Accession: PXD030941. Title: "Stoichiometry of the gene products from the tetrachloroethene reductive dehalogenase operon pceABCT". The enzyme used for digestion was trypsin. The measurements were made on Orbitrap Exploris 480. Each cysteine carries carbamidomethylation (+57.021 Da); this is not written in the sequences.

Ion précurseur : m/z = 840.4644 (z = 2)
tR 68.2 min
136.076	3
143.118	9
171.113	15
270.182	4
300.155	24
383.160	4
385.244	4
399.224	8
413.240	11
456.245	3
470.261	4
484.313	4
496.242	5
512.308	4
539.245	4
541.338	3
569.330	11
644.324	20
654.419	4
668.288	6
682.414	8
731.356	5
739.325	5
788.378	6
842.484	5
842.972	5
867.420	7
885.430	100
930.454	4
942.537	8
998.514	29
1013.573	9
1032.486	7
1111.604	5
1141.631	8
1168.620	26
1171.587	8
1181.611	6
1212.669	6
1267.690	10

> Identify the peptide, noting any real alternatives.
1. GLEIVGIIPGSPAEEAK (prob. 99%)

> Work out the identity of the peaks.
885.43 (y9) | 998.51 (y10) | 1168.62 (y12) | 300.16 (b3) | 644.32 (y6) | 171.11 (b2) | 413.24 (b4) | 569.33 (b6) | 1267.69 (y13) | 143.12 (a2) | 399.22 (internal EIVG) | 682.41 (b7) | 867.42 (y9-H2O) | 788.38 (y8) | 731.36 (y7) | 1111.60 (y11) | 270.18 (internal IVG) | 512.31 (b5) | 539.25 (internal PGSPAE) | 654.42 (a7) | 385.24 (a4) | 484.31 (a5) | 541.34 (a6)

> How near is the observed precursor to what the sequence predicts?
m/z (calc) = 840.4644; error = +0.1 ppm.